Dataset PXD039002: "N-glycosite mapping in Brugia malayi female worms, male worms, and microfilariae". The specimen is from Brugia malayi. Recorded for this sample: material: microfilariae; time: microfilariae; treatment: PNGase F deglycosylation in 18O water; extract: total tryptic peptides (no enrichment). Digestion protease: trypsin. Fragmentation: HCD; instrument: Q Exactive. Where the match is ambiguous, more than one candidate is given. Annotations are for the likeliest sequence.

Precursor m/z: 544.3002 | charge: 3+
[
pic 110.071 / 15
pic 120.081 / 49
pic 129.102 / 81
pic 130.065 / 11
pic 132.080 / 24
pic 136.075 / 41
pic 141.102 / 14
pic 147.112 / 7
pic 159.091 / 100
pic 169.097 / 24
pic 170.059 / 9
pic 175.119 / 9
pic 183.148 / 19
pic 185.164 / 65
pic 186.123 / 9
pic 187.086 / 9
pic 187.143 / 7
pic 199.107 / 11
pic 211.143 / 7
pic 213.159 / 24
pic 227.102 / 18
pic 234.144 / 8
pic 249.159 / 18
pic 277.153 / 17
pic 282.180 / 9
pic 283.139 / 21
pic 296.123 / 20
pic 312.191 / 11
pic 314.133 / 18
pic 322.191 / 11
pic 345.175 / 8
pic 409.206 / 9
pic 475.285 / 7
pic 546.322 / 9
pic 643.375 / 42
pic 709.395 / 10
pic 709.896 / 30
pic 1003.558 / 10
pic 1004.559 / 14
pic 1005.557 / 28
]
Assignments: y1 147.112; y2 234.144; y4 475.285; y5 546.322; y6 643.375; y6++ 322.191; b2 277.153; y1-H2O 129.102; y3-NH3 345.175; a2 249.159; internal-PAL 282.180; internal-PES-H2O 296.123; internal-PES 314.133; Imm-Y 136.075; Imm-W 159.091
Putative peptide: IYVPESLWPALQSK (0.90)
PTMs: none
Elemental formula: C78H119N17O21
Backbone bonds with an ion: 6 of 13
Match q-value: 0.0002
Source protein: Multifunctional fusion protein (Bma-alh-6, A0A0J9Y7J2)
Residues: 361-374
Measured neutral mass: 1629.879 Da
Stretches of unproven order: I1-Y2, V3-W8, L11-Q12